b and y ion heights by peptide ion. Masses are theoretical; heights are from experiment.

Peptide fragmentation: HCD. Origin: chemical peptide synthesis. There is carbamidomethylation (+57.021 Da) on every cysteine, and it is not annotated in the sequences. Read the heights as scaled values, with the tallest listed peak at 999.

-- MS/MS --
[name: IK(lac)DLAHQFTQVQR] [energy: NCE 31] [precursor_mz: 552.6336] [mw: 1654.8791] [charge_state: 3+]
175.119,279[y1]  201.627,1[y3^2]  265.656,8[y4^2]  303.178,104[y2]  307.181,1[b5^2]  314.207,240[b2]  316.180,24[y5^2]  375.711,69[b6^2]  429.234,292[b3]  439.740,184[b7^2]
453.743,6[y7^2]  513.274,119[b8^2]  522.273,365[y8^2]  530.305,193[y4]  542.318,53[b4]  557.791,154[y9^2]  563.798,12[b9^2]  613.356,88[b5]  614.333,213[y10^2]  627.828,9[b10^2]
631.352,421[y5]  671.847,796[y11^2]  741.391,2[b12^2]  750.414,124[b6]  771.905,999[y12^2]  778.421,617[y6]  878.473,21[b7]  906.479,488[y7]  1025.542,7[b8]  1043.538,168[y8]
1114.575,74[y9]  1126.589,12[b9]  1227.659,5[y10]  1353.716,6[b11]

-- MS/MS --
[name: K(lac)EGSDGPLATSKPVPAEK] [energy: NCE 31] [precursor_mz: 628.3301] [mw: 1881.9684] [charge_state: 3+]
147.113,881[y1]  194.097,12[b3^2]  276.155,182[y2]  330.166,381[b2]  372.164,38[b7^2]  387.187,186[b3]  428.250,44[y8^2]  428.706,22[b8^2]  444.245,854[y4]  464.225,23[b9^2]
478.774,74[y9^2]  514.748,354[b10^2]  619.361,247[y12^2]  622.312,223[b12^2]  640.366,290[y6]  646.268,79[b6]  647.872,302[y13^2]  670.838,25[b13^2]  768.899,101[b15^2]  777.412,999[y16^2]
841.933,110[y17^2]  868.939,78[b17^2]  927.442,60[b9]  956.541,235[y9]  1027.578,178[y10]  1028.490,32[b10]  1140.662,15[y11]

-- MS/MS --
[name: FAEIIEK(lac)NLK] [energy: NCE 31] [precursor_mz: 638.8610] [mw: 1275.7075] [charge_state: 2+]
147.113,560[y1]  219.113,999[b2]  260.197,140[y2]  348.155,764[b3]  352.203,60[y5^2]  374.240,377[y3]  408.745,30[y6^2]  461.239,44[b4]  565.327,37[y9^2]  574.356,343[y4]
703.398,258[y5]  816.483,602[y6]  929.567,189[y7]  1058.609,299[y8]  1129.646,41[y9]

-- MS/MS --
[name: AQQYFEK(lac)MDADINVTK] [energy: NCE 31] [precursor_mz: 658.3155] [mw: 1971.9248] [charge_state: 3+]
147.113,682[y1]  200.103,415[b2]  248.160,395[y2]  328.162,613[b3]  347.229,178[y3]  438.227,100[y8^2]  461.272,285[y4]  491.225,311[b4]  574.356,169[y5]  638.293,117[b5]
642.782,17[b10^2]  668.327,61[y11^2]  689.383,168[y6]  760.420,246[y7]  767.336,292[b6]  813.859,89[b13^2]  823.393,241[y13^2]  875.447,999[y8]  913.917,30[b15^2]  967.452,105[b7]
1006.487,99[y9]

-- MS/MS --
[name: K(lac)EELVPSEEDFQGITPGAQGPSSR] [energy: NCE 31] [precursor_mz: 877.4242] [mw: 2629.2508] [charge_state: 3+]
175.119,192[y1]  330.166,302[b2]  380.191,34[y8^2]  428.717,313[y9^2]  446.236,260[y4]  459.209,183[b3]  479.241,185[y10^2]  503.257,182[y5]  572.293,257[b4]  631.316,6[y6]
671.361,286[b5]  759.371,155[y15^2]  759.374,155[y8]  837.399,9[b14^2]  855.446,52[b7]  856.427,999[y9]  887.923,46[b15^2]  936.449,20[b16^2]  957.475,390[y10]  980.456,36[y19^2]
984.488,21[b8]  1029.990,85[y20^2]  1070.559,18[y11]  1127.580,273[y12]  1255.639,21[y13]  1503.685,6[b12]  1517.734,14[y15]  1673.791,24[b14]

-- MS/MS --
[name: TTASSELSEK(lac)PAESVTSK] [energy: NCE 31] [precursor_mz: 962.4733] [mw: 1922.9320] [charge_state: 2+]
147.113,130[y1]  203.103,133[b2]  234.145,126[y2]  335.193,146[y3]  361.172,16[b4]  434.261,38[y4]  448.204,19[b5]  521.293,233[y5]  574.296,31[y10^2]  577.246,201[b6]
650.336,55[y6]  690.330,107[b7]  721.373,56[y7]  777.362,16[b8]  818.425,999[y8]  861.426,59[y16^2]  906.405,50[b9]  1018.542,181[y9]  1106.521,38[b10]  1147.584,217[y10]
1234.616,489[y11]  1347.700,196[y12]  1476.743,42[y13]  1650.807,15[y15]  1721.844,8[y16]

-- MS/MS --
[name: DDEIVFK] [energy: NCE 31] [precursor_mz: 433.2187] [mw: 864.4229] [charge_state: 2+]
147.113,999[y1]  231.061,413[b2]  294.181,838[y2]  360.104,336[b3]  393.250,489[y3]  473.188,170[b4]  506.334,300[y4]  572.256,32[b5]  635.376,485[y5]  719.325,75[b6]
750.403,162[y6]

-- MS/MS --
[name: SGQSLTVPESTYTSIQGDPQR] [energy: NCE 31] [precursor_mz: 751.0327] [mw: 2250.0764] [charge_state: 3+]
145.061,81[b2]  175.119,176[y1]  200.619,32[y3^2]  273.119,189[b3]  303.178,27[y2]  350.672,54[y6^2]  360.151,57[b4]  400.230,999[y3]  407.214,37[y7^2]  450.730,1[y8^2]
473.235,93[b5]  501.254,11[y9^2]  515.257,68[y4]  572.279,452[y5]  574.283,84[b6]  673.352,97[b7]  676.826,3[y12^2]  700.337,594[y6]  770.404,9[b8]  789.873,140[y14^2]
813.421,137[y7]  839.408,22[y15^2]  899.447,11[b9]  900.453,194[y8]  986.479,2[b10]  1001.501,263[y9]  1087.527,10[b11]  1164.564,61[y10]  1250.590,1[b12]  1265.612,33[y11]
1351.638,1[b13]  1352.644,73[y12]  1438.670,2[b14]  1481.687,28[y13]  1578.740,11[y14]

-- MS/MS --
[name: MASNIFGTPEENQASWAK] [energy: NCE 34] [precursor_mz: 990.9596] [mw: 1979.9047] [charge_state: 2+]
147.113,123[y1]  203.085,317[b2]  218.150,139[y2]  290.117,140[b3]  404.160,354[b4]  404.229,118[y3]  491.261,271[y4]  517.244,275[b5]  562.298,175[y5]  664.312,53[b6]
690.357,89[y6]  804.400,175[y7]  933.442,129[y8]  1062.485,65[y9]  1159.538,999[y10]  1260.585,129[y11]  1317.607,474[y12]  1464.675,491[y13]  1577.759,37[y14]

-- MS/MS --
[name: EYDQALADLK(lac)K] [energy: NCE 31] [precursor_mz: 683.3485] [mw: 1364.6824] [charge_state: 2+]
147.113,367[y1]  293.113,156[b2]  347.229,529[y2]  460.313,303[y3]  536.199,50[b4]  575.340,360[y4]  607.236,82[b5]  646.377,999[y5]  720.320,20[b6]  759.461,724[y6]
830.498,509[y7]  958.557,108[y8]  1073.584,318[y9]  1236.647,4[y10]

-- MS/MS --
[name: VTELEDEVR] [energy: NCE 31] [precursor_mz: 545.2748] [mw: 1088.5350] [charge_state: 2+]
175.119,227[y1]  201.123,539[b2]  274.187,301[y2]  324.153,9[y5^2]  330.166,163[b3]  380.695,49[y6^2]  403.230,226[y3]  443.250,29[b4]  495.741,26[y8^2]  518.257,363[y4]
572.293,6[b5]  647.299,632[y5]  687.320,5[b6]  760.384,898[y6]  816.362,2[b7]  889.426,999[y7]  915.431,18[b8]  990.474,491[y8]